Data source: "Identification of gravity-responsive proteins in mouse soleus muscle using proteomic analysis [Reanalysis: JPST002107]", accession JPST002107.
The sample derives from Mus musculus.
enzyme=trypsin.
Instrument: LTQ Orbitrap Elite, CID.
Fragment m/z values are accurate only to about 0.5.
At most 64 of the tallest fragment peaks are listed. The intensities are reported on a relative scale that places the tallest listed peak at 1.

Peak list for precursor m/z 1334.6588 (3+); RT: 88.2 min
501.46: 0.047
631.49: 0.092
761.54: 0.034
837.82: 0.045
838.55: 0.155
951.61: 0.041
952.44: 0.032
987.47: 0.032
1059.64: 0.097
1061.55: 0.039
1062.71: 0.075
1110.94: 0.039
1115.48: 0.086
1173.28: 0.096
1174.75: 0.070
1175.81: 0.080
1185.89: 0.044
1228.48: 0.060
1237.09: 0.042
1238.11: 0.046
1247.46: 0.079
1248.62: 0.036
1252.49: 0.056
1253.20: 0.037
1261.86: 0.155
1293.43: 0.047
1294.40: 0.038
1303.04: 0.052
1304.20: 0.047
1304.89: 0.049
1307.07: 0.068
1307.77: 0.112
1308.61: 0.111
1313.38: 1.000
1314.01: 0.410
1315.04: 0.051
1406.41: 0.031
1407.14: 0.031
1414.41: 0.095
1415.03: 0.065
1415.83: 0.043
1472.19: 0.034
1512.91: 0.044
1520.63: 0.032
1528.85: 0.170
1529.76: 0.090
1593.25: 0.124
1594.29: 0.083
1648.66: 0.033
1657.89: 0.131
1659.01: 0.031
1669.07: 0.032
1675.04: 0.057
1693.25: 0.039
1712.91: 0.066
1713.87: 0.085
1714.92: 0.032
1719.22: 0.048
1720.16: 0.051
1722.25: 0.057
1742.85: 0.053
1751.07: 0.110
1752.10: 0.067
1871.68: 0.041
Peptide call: M[+15.9949]VSLLQEKNDLQLQVQAEQDNLADAEERC[+57.0215]DQLIK as its M+1 isotope
Probability: 0.30
Alternative assignments: M[+15.9949]VSLLQEKNDLQ[+0.9840]LQVQAEQDNLADAEERC[+57.0215]DQLIK (0.15); M[+15.9949]VSLLQEKN[+0.9840]DLQLQVQAEQDNLADAEERC[+57.0215]DQLIK (0.15); M[+15.9949]VSLLQEKNDLQLQVQAEQ[+0.9840]DNLADAEERC[+57.0215]DQLIK (0.05)
What each peak is (best match): 501.46 (y4), 631.49 (y10^2+), 1059.64 (b9 or y18^2+), 1061.55 (y8), 1173.28 (y20^2+), 1174.75 (b10), 1237.09 (y21^2+), 1261.86 (y10), 1313.38 (b23^2+), 1406.41 (b25^2+), 1414.41 (y24^2+), 1528.85 (b13 or y26^2+), 1593.25 (y27^2+), 1675.04 (y14), 1751.07 (b30^2+), 1871.68 (b32^2+)